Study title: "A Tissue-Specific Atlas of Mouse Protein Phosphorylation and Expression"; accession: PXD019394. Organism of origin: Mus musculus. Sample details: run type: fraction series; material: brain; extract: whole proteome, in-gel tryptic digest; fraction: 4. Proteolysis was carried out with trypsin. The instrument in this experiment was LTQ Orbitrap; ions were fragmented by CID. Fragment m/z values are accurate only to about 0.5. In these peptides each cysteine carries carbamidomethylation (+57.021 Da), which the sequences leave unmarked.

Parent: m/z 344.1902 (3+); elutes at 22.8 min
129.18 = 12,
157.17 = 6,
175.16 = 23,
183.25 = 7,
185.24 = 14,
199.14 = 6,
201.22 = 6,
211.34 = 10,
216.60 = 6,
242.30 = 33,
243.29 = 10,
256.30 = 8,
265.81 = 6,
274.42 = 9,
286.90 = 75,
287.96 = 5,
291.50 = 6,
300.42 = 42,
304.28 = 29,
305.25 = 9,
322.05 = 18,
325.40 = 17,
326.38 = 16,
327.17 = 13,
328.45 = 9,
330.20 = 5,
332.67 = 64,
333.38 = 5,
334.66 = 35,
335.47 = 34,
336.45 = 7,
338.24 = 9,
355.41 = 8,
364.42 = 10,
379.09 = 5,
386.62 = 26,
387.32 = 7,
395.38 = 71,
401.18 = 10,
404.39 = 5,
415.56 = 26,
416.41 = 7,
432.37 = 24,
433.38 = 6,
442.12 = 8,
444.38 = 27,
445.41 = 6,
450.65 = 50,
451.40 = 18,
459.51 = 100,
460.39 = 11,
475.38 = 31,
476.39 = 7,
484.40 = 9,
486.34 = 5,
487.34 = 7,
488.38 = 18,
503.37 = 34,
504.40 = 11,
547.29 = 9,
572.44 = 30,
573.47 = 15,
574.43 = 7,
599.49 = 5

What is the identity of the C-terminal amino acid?
Arginine (R).

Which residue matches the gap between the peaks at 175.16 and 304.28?
The gap equals 129.12 and corresponds to glutamate (E), which has a residue mass of 129.04.

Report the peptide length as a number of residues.
Residue count: 8.

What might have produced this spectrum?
{"LKIEDQER": "99%"}

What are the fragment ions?
175.16	y(1)
304.28	y(2)
432.37	y(3)
547.29	y(4)
274.42	y(4)++
395.38	y(6)++
459.51	y(7)++
242.30	b(2)
355.41	b(3)
484.40	b(4)
599.49	b(5)
300.42	b(5)++
364.42	b(6)++
157.17	y(1)-H2O
433.38	y(3) 13C

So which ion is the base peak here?
m/z 459.51 represents y(7)++, namely the last 7 residues (KIEDQER), charge 2+.